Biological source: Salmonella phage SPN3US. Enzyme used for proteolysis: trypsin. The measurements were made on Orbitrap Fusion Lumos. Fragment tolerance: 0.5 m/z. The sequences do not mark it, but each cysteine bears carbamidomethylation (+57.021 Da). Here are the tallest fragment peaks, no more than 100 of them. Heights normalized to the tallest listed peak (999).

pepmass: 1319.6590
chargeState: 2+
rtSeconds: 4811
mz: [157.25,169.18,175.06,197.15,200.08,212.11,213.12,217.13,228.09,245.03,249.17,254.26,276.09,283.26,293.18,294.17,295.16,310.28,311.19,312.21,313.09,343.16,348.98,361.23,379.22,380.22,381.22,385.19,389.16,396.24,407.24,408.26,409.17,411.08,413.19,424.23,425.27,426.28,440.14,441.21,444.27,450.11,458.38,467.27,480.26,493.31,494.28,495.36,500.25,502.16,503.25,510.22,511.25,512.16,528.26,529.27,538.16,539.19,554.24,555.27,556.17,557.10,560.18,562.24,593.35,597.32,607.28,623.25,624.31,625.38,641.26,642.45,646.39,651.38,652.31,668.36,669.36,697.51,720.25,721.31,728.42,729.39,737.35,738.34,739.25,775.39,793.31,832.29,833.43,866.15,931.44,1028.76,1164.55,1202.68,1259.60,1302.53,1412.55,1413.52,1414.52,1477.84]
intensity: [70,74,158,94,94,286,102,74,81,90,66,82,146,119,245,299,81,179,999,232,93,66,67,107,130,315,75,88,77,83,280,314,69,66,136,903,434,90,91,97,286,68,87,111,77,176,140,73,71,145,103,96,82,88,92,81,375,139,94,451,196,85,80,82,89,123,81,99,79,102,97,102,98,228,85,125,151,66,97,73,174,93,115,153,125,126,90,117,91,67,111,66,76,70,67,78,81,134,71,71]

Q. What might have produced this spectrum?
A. NPVLMLSPGPGVPSEAGCM[Oxidation]PELLTR
Confidence: 98%

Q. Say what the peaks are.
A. 175.06 (y_1), 212.11 (b_2), 276.09 (y_2), 293.18 (b_3-H2O), 294.17 (b_3-NH3), 311.19 (b_3), 389.16 (y_3), 396.24 (a_4), 407.24 (b_4-NH3), 424.23 (b_4), 538.16 (b_5-NH3), 539.19 (b_5-NH3+i), 555.27 (b_5), 556.17 (b_5+i), 651.38 (b_6-NH3), 652.31 (b_6-NH3+i), 668.36 (b_6), 728.42 (y_6), 729.39 (y_6+i), 737.35 (b_7-H2O), 738.34 (b_7-NH3), 1164.55 (y_22²⁺), 1259.60 (b_13)

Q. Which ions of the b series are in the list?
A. b2, b3, b4, b5, b6 and b13.

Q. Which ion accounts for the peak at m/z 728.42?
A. The annotation at m/z 728.42 is y_6, which stands for the last 6 residues (PELLTR), charge 1+.

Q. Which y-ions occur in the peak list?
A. y1, y2, y3, y6 and y22.

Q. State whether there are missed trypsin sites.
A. None.